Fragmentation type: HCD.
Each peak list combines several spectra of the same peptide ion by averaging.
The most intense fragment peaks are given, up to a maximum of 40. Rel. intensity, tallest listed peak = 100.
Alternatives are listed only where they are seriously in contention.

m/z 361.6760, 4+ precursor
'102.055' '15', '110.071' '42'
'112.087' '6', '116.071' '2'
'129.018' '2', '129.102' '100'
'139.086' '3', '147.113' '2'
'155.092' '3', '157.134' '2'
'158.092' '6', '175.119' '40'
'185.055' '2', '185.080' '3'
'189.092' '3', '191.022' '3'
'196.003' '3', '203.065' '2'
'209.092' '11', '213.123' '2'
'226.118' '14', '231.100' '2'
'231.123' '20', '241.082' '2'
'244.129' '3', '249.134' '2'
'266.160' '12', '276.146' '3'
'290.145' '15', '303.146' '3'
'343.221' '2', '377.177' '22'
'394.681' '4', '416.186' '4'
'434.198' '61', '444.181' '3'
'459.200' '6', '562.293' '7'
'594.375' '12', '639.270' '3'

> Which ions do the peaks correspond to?
  175.119 y1 +R
  290.145 y2 +D
  377.177 y3 +S
  189.092 y3++
  434.198 y4 +G
  562.293 y5 +K
  244.129 b2 +DK
  158.092 y1-NH3
  416.186 y4-H2O
  209.092 y4-NH3++
  394.681 y7-H2O++
  459.200 y8-H2O++
  226.118 b2-H2O
  185.055 internal-SD-H2O
  203.065 internal-SD
  266.160 internal-KH
  102.055 Imm-E
  110.071 Imm-H
  112.087 Imm-R-NH3

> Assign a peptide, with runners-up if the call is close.
DKHKEEDKGSDR
Reliability: 0.99
Alternative assignments: none

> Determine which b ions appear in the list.
b2.